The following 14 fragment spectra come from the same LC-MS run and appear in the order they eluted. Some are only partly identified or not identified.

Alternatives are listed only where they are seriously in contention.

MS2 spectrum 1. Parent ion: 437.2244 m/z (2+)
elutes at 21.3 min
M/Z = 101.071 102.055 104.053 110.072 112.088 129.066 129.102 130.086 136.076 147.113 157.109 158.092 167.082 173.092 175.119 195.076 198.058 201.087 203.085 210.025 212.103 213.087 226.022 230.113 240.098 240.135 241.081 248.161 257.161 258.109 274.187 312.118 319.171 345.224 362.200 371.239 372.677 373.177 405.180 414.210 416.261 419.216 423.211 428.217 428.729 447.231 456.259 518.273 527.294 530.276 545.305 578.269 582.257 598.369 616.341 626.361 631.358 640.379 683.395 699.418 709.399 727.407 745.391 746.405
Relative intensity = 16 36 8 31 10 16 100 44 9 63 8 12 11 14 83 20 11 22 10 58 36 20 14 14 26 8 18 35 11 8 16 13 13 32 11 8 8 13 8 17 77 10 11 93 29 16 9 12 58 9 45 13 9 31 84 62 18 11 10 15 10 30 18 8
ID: QEAEAAVR
Confidence in the match: near certain, 99%
Mods: none
Organism: Mus musculus
Order not fixed by the main ion series: none
Identified fragments: 175.119 y1 +R, 274.187 y2 +V, 345.224 y3 +A, 416.261 y4 +A, 545.305 y5 +E, 616.341 y6 +A, 745.391 y7 +E, 258.109 b2 +QE, 157.109 y1-H2O, 158.092 y1-NH3, 257.161 y2-NH3, 527.294 y5-H2O, 240.098 b2-H2O, 241.081 b2-NH3, 312.118 b3-NH3, 582.257 b6-H2O, 101.071 a1, 230.113 a2, 428.217 precursor-H2O^2+, 102.055 imm(E), 112.088 imm(R-NH3)

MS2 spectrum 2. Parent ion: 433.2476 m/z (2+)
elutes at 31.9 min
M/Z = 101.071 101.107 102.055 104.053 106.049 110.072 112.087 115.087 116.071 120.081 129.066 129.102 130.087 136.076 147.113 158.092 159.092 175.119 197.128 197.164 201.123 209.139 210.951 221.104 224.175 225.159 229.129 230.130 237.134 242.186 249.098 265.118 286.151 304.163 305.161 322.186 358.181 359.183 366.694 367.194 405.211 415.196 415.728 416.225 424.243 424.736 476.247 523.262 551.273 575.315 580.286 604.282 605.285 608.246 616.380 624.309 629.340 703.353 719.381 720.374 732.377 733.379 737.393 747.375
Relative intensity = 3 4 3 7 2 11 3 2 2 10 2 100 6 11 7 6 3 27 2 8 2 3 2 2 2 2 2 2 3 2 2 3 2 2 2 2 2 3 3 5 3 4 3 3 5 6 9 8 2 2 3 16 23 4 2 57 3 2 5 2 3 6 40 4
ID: KLTSNFR
Confidence in the match: near certain, 99%
Mods: none
Order not fixed by the main ion series: S4-N5
Identified fragments: 175.119 y1 +R, 322.186 y2 +F, 523.262 y4 +SN, 624.309 y5 +T, 737.393 y6 +L, 242.186 b2 +KL, 158.092 y1-NH3, 305.161 y2-NH3, 719.381 y6-H2O, 720.374 y6-NH3, 224.175 b2-H2O, 225.159 b2-NH3, 101.107 a1, 424.243 precursor-H2O^2+, 424.736 precursor-NH3^2+, 112.087 imm(R-NH3), 120.081 imm(F)

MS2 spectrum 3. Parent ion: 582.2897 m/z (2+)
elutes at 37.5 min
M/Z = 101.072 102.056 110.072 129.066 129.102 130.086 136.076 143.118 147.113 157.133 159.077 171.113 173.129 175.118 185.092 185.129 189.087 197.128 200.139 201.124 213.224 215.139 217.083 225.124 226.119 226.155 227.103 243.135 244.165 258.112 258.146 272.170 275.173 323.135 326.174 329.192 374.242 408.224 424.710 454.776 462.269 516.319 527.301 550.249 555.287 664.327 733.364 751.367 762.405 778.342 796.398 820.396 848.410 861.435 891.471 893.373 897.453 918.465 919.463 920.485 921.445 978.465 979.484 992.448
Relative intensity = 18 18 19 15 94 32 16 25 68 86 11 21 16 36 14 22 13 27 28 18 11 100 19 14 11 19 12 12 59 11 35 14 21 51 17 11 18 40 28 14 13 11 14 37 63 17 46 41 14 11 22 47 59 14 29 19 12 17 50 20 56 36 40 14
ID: EITSGC[Carbamidomethyl]QIQK
Confidence in the match: near certain, 99%
Mods: carbamidomethylation on C6
Organism: Mus musculus
Order not fixed by the main ion series: E1-I2, G5-C6, Q7-I8
Identified fragments: 147.113 y1 +K, 275.173 y2 +Q, 516.319 y4 +QI, 733.364 y6 +GC[Carbamidomethyl], 820.396 y7 +S, 921.445 y8 +T, 243.135 b2 +EI, 129.102 y1-H2O, 130.086 y1-NH3, 258.146 y2-NH3, 225.124 b2-H2O, 326.174 b3-H2O, 102.056 a1, 215.139 a2, 101.072 imm(Q)

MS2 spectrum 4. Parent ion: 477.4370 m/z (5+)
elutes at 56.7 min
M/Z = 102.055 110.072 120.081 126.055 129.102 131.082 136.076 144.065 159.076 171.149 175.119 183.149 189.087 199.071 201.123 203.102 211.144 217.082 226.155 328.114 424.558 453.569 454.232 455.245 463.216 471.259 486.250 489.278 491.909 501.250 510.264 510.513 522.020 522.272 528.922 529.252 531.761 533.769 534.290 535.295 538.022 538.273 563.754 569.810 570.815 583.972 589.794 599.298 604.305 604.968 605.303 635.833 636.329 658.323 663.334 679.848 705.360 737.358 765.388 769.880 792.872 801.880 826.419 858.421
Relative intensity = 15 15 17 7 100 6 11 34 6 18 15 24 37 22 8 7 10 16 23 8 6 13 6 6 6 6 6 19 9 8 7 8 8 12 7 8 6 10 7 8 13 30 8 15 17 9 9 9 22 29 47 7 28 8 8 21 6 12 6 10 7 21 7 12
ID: DTEPKPLEGTHLM[Oxidation]GEKDSNIR
Confidence in the match: near certain, 99%
Mods: oxidation on M13
Organism: Mus musculus
Order not fixed by the main ion series: D1-T2, E3-K5, G9-T10, L12-K16, S18-I20
Identified fragments: 175.119 y1 +R, 489.278 y4 +SNI, 604.305 y5 +D, 589.794 y10^2+, 658.323 y11^2+ +H, 737.358 y13^2+ +GT, 491.909 y13^3+, 801.880 y14^2+ +E, 858.421 y15^2+ +L, 604.968 y16^3+ +P, 217.082 b2 +DT, 705.360 y13-CH4SO^2+, 769.880 y14-CH4SO^2+, 792.872 y14-H2O^2+, 826.419 y15-CH4SO^2+, 199.071 b2-H2O, 328.114 b3-H2O, 189.087 a2, 102.055 imm(E), 110.072 imm(H), 605.303 y16^3+ isotope

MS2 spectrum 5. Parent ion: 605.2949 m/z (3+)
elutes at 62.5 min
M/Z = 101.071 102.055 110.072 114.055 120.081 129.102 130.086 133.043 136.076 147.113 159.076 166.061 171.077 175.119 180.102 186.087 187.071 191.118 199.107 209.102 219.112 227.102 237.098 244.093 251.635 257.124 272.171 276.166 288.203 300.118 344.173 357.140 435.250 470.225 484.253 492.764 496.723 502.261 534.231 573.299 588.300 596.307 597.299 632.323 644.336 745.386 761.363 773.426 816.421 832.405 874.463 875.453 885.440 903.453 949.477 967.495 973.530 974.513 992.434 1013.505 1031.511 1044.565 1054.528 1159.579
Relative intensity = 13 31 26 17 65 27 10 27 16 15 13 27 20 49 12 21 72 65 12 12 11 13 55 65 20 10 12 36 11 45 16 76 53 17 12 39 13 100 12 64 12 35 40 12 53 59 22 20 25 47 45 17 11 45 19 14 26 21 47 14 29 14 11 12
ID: [Acetyl]-AGEGLGQQGASATAAPETR
Confidence in the match: near certain, 99%
Mods: acetylation on the N-terminus
Organism: Mus musculus
Order not fixed by the main ion series: G6-Q7, G9-A10, P16-E17
Identified fragments: 175.119 y1 +R, 276.166 y2 +T, 502.261 y4 +PE, 251.635 y4^2+, 573.299 y5 +A, 644.336 y6 +A, 745.386 y7 +T, 816.421 y8 +A, 903.453 y9 +S, 1031.511 y11 +GA, 1159.579 y12 +Q, 114.055 b1 +[Acetyl]-A, 171.077 b2 +G, 300.118 b3 +E, 357.140 b4 +G, 470.225 b5 +L, 484.253 y4-H2O, 885.440 y9-H2O, 1013.505 y11-H2O, 244.093 int(GEG), 257.124 int(QGA), 101.071 imm(Q), 102.055 imm(E)

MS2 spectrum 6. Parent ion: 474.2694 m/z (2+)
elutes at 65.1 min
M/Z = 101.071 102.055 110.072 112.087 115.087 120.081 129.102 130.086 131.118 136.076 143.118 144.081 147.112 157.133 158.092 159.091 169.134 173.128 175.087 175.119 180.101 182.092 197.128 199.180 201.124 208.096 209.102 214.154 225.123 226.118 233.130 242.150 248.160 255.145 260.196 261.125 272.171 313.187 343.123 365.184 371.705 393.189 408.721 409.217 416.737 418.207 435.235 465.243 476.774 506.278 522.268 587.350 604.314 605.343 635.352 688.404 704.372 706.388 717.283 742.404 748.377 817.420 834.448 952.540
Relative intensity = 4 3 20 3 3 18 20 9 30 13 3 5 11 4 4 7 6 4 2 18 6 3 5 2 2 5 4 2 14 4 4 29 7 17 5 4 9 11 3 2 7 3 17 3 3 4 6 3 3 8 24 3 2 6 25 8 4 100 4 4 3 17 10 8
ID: LQALSYPR
Confidence in the match: near certain, 99%
Mods: none
Organism: Mus musculus
Order not fixed by the main ion series: none
Identified fragments: 175.119 y1 +R, 272.171 y2 +P, 435.235 y3 +Y, 522.268 y4 +S, 635.352 y5 +L, 706.388 y6 +A, 834.448 y7 +Q, 242.150 b2 +LQ, 313.187 b3 +A, 158.092 y1-NH3, 255.145 y2-NH3, 418.207 y3-NH3, 817.420 y7-NH3, 408.721 y7-H2O^2+, 409.217 y7-NH3^2+, 225.123 b2-NH3, 214.154 a2, 173.128 int(LS-CO), 201.124 int(LS), 233.130 int(YP-CO), 261.125 int(YP), 101.071 imm(Q), 112.087 imm(R-NH3), 136.076 imm(Y)

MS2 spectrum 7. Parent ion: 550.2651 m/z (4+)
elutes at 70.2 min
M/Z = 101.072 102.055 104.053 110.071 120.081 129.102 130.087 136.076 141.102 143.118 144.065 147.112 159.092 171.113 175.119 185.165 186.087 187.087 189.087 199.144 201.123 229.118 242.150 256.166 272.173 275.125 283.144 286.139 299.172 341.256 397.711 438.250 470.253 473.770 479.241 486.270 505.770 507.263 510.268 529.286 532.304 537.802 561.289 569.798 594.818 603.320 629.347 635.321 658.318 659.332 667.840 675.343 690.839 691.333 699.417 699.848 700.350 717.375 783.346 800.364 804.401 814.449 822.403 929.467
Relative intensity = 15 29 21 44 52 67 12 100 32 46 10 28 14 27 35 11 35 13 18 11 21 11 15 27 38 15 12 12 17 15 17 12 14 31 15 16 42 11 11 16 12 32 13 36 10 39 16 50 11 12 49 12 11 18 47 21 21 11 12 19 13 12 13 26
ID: ANLQC[Carbamidomethyl]NVEMQAINM[Oxidation]HRPR
Confidence in the match: near certain, 99%
Mods: carbamidomethylation on C5 and oxidation on M14
Order not fixed by the main ion series: A1-N2, Q4-V7, I12-R16
Identified fragments: 175.119 y1 +R, 272.173 y2 +P, 470.253 y7^2+, 505.770 y8^2+ +A, 569.798 y9^2+ +Q, 635.321 y10^2+ +M, 699.848 y11^2+ +E, 186.087 b2 +AN, 299.172 b3 +L, 800.364 b7, 438.250 y7-CH4SO^2+, 473.770 y8-CH4SO^2+, 537.802 y9-CH4SO^2+, 561.289 y9-NH3^2+, 603.320 y10-CH4SO^2+, 667.840 y11-CH4SO^2+, 690.839 y11-H2O^2+, 691.333 y11-NH3^2+, 783.346 b7-NH3, 101.072 imm(Q), 102.055 imm(E), 104.053 imm(M), 110.071 imm(H), 700.350 y11^2+ isotope

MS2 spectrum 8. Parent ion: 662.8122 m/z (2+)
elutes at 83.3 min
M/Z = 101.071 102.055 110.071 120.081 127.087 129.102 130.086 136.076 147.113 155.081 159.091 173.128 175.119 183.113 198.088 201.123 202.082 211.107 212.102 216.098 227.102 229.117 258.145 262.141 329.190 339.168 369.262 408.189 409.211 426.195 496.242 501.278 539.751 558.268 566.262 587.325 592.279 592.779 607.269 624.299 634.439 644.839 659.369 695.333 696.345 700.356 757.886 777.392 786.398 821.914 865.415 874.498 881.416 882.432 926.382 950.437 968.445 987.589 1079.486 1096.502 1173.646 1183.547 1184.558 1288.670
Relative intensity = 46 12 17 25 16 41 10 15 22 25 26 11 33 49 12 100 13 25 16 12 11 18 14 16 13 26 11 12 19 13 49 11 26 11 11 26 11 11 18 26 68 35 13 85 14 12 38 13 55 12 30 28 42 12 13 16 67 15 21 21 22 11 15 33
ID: EVQSWAQSFDK
Confidence in the match: near certain, 99%
Mods: none
Organism: Mus musculus
Order not fixed by the main ion series: E1-V2
Identified fragments: 147.113 y1 +K, 262.141 y2 +D, 409.211 y3 +F, 496.242 y4 +S, 624.299 y5 +Q, 695.333 y6 +A, 881.416 y7 +W, 968.445 y8 +S, 1096.502 y9 +Q, 229.117 b2 +EV, 129.102 y1-H2O, 130.086 y1-NH3, 607.269 y5-NH3, 950.437 y8-H2O, 1079.486 y9-NH3, 539.751 y9-H2O^2+, 211.107 b2-H2O, 339.168 b3-H2O, 426.195 b4-H2O, 102.055 a1, 201.123 a2, 198.088 int(QS-H2O), 216.098 int(QS), 101.071 imm(Q), 120.081 imm(F), 159.091 imm(W)

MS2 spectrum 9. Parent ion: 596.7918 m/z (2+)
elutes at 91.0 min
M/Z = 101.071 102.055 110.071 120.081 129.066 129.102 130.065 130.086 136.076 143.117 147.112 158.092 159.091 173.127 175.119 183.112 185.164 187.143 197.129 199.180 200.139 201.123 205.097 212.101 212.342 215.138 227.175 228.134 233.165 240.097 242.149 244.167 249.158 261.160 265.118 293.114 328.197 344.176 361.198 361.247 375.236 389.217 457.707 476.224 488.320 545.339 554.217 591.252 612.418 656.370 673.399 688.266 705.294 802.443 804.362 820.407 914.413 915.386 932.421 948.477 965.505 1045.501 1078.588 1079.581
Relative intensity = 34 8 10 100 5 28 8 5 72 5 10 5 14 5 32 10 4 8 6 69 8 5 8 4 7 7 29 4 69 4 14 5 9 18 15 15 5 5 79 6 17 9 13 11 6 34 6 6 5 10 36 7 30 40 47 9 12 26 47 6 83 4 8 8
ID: FLQVNDDWR
Confidence in the match: near certain, 99%
Mods: none
Organism: Mus musculus
Order not fixed by the main ion series: none
Identified fragments: 175.119 y1 +R, 361.198 y2 +W, 476.224 y3 +D, 591.252 y4 +D, 705.294 y5 +N, 804.362 y6 +V, 932.421 y7 +Q, 1045.501 y8 +L, 261.160 b2 +FL, 389.217 b3 +Q, 158.092 y1-NH3, 688.266 y5-NH3, 914.413 y7-H2O, 915.386 y7-NH3, 457.707 y7-H2O^2+, 233.165 a2, 200.139 int(QV-CO), 228.134 int(QV), 242.149 int(LQ), 101.071 imm(Q), 120.081 imm(F), 159.091 imm(W)
Looks chimeric with: LLYEQGISLR (2+), giving 227.175 b2, 375.236 y3, 488.320 y4, 545.339 y5, 673.399 y6, 802.443 y7, 965.505 y8, 1078.588 y9

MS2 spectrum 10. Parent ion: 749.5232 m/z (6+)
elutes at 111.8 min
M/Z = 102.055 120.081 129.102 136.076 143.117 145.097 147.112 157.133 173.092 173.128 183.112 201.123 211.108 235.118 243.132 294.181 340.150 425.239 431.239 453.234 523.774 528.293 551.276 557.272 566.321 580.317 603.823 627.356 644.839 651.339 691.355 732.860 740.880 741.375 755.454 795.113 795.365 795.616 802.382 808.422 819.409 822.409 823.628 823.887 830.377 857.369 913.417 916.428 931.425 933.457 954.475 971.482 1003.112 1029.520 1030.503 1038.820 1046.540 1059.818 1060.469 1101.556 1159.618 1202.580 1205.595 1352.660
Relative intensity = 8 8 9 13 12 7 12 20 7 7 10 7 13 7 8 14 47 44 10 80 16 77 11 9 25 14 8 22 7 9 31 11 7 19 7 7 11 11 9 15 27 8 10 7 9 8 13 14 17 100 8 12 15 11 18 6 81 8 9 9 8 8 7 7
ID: ALC[Carbamidomethyl]DRDVTVTAIGIGDM[Oxidation]FHETHESENLYSIAC[Carbamidomethyl]DKPQQVR
Confidence in the match: very likely, 90%
Mods: carbamidomethylation on C3, oxidation on M17 and carbamidomethylation on C32
Organism: Mus musculus
Order not fixed by the main ion series: A1-V7, T10-A11, G13-I14, G15-E23, S24-L27, S29-I30, A31-D33, P35-R39
Identified fragments: 627.356 y5, 755.454 y6 +K, 1101.556 y9 +AC[Carbamidomethyl]D, 551.276 y9^2+, 651.339 y11^2+ +SI, 732.860 y12^2+ +Y, 954.475 y16^2+, 1003.112 y25^3+, 1059.818 y27^3+ +GI, 830.377 b7, 931.425 b8 +T, 1030.503 b9 +V, 1202.580 b11 +TA, 913.417 b8-H2O, 557.272 b10-H2O^2+, 157.133 a2, 802.382 a7, 102.055 imm(E), 120.081 imm(F), 136.076 imm(Y)

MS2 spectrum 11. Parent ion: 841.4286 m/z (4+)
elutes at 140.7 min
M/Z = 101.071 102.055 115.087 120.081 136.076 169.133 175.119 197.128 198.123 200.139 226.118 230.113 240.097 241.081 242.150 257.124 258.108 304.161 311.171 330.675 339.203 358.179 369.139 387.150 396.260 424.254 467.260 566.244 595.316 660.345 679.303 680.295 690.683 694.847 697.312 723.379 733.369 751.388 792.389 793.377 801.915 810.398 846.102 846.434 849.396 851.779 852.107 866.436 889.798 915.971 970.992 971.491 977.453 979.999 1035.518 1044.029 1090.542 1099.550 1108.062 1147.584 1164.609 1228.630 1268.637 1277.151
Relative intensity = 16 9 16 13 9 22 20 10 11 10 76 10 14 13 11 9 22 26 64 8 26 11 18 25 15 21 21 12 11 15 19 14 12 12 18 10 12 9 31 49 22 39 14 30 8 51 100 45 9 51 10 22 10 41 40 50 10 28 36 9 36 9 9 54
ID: QEEPVNIPQLQQQVETLYHSLLDRAEER
Confidence in the match: near certain, 99%
Mods: none
Organism: Mus musculus
Order not fixed by the main ion series: Q1-E2, P4-N6, Y18-D23, R24-E26
Identified fragments: 175.119 y1 +R, 304.161 y2 +E, 660.345 y5 +RAE, 330.675 y5^2+, 694.847 y11^2+, 751.388 y12^2+ +L, 801.915 y13^2+ +T, 866.436 y14^2+ +E, 915.971 y15^2+ +V, 979.999 y16^2+ +Q, 1044.029 y17^2+ +Q, 1108.062 y18^2+ +Q, 1164.609 y19^2+ +L, 1228.630 y20^2+ +Q, 1277.151 y21^2+ +P, 851.779 y21^3+, 258.108 b2 +QE, 387.150 b3 +E, 697.312 b6 +PVN, 810.398 b7 +I, 1035.518 b9 +PQ, 970.992 y16-H2O^2+, 971.491 y16-NH3^2+, 1099.550 y18-NH3^2+, 1268.637 y21-NH3^2+, 240.097 b2-H2O, 241.081 b2-NH3, 369.139 b3-H2O, 566.244 b5-NH3, 679.303 b6-H2O, 680.295 b6-NH3, 792.389 b7-H2O, 793.377 b7-NH3, 101.071 a1, 230.113 a2, 169.133 int(PV-CO), 197.128 int(PV), 198.123 int(PQ-CO), 226.118 int(PQ), 242.150 int(QL), 257.124 int(QQ), 311.171 int(PVN), 339.203 int(IPQ), 424.254 int(PVNI), 467.260 int(PQLQ), 595.316 int(PQLQQ), 723.379 int(PQLQQQ), 102.055 imm(E), 136.076 imm(Y), 852.107 y21^3+ isotope

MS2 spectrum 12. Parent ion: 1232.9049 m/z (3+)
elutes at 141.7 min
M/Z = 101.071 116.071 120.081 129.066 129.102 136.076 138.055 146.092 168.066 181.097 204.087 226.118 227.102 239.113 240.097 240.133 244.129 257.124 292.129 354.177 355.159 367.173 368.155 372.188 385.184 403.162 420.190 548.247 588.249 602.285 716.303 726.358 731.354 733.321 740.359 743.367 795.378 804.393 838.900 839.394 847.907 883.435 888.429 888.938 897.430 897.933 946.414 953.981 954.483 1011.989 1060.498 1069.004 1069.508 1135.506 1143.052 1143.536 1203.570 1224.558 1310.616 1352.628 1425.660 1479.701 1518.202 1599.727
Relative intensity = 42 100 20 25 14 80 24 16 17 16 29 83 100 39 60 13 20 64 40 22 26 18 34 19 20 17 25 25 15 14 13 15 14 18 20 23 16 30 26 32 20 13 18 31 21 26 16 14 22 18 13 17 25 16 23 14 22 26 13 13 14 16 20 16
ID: EKAEERPTFDYLQSVLDDFYTATEGQYQQQP
Confidence in the match: very likely, 90%
Mods: none
Organism: Mus musculus
Order not fixed by the main ion series: E1-R6, P7-D10, Y11-L12, F19-Q28
Identified fragments: 116.071 y1 +P, 244.129 y2 +Q, 372.188 y3 +Q, 743.367 b6, 1203.570 b10, 602.285 b10^2+, 1479.701 b12 +YL, 740.359 b12^2+, 804.393 b13^2+ +Q, 847.907 b14^2+ +S, 897.430 b15^2+ +V, 953.981 b16^2+ +L, 1069.004 b18^2+ +DD, 226.118 y2-H2O, 227.102 y2-NH3, 354.177 y3-H2O, 355.159 y3-NH3, 240.133 b2-H2O, 731.354 b12-H2O^2+, 795.378 b13-H2O^2+, 838.900 b14-H2O^2+, 839.394 b14-NH3^2+, 888.429 b15-H2O^2+, 888.938 b15-NH3^2+, 1060.498 b18-NH3^2+, 257.124 int(QQ), 292.129 int(QY), 385.184 int(QQQ), 420.190 int(QYQ), 548.247 int(QYQQ), 101.071 imm(Q), 120.081 imm(F), 136.076 imm(Y), 897.933 b15^2+ isotope, 954.483 b16^2+ isotope, 1069.508 b18^2+ isotope

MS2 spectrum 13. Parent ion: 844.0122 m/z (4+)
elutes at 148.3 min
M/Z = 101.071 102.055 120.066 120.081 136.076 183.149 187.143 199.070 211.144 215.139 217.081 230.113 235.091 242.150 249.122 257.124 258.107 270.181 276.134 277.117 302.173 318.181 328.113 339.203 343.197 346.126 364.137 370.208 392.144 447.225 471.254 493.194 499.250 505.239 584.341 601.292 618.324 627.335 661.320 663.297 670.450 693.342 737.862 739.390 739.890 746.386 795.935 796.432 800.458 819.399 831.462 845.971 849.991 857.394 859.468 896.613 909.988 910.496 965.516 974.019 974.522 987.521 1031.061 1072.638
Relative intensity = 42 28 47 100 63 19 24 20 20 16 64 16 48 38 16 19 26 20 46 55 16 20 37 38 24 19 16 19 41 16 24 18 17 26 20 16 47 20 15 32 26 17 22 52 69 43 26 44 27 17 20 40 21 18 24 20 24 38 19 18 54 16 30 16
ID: LVEEGVPKEHLALLAVPMVPLQIILPLLISK
Confidence in the match: toss-up, 60%
Identified fragments: 670.450 y6, 896.613 y8 +IL, 627.335 b6, 800.458 b15^2+, 849.991 b16^2+ +V, 101.071 imm(Q), 102.055 imm(E)

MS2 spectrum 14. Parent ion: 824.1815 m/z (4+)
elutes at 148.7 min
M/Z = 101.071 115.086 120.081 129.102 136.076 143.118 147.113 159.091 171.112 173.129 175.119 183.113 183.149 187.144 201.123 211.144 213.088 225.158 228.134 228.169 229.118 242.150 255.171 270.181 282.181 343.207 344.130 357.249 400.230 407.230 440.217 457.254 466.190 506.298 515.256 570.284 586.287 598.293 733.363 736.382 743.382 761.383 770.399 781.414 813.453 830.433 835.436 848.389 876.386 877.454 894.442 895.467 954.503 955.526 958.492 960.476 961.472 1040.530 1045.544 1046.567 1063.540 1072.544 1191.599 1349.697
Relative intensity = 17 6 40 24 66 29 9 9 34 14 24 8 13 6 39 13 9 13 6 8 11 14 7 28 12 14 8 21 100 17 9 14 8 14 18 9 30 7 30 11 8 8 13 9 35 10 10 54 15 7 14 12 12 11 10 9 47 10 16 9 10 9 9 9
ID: AVVYSNTIQSIMAIVKAMGNLQIDFADPQR
Confidence in the match: very likely, 90%
Mods: none
Organism: Mus musculus
Order not fixed by the main ion series: A1-V2, Y4-S10, I11-Q22, F25-A26, P28-Q29
Identified fragments: 175.119 y1 +R, 400.230 y3 +PQ, 515.256 y4 +D, 733.363 y6 +FA, 848.389 y7 +D, 961.472 y8 +I, 171.112 b2 +AV, 270.181 b3 +V, 1063.540 b10, 830.433 b8-H2O, 143.118 a2, 173.129 int(SI-CO), 183.113 int(SI-H2O), 201.123 int(SI), 213.088 int(DP), 228.134 int(NL), 228.169 int(VK), 229.118 int(ID), 242.150 int(IQ), 466.190 int(YSNT), 101.071 imm(Q), 120.081 imm(F), 136.076 imm(Y)

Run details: Sample origin: Mus musculus. Experimental condition: genotype: wild type; material: spleen; extract: integral membrane fraction (carbonate-extracted); time: adult. The proteins had been digested by trypsin.